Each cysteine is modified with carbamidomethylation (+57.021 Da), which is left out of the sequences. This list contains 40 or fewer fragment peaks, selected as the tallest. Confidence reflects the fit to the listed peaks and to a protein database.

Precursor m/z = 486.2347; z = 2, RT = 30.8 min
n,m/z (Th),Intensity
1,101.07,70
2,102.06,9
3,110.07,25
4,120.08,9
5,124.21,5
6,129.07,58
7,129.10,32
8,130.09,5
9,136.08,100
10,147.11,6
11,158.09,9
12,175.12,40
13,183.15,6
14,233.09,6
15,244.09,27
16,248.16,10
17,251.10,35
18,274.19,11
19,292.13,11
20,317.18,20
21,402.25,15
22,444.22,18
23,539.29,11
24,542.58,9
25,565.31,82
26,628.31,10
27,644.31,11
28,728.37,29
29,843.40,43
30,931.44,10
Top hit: GADYYQVR, very high
Precursor mass error: +4.1 ppm
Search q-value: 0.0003
Observed mass: 970.455 Da
Explained peaks: 101.07 a2 | 129.07 b2 | 136.08 imm(Y) | 158.09 y1-NH3 | 175.12 y1 | 244.09 b3 | 274.19 y2 | 292.13 YQ internal | 402.25 y3 | 565.31 y4 | 728.37 y5 | 843.40 y6

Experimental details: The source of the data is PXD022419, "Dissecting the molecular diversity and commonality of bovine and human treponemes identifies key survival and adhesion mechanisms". Sample conditions: material: cell pellet. Proteins were digested with trypsin. The instrument was Q Exactive.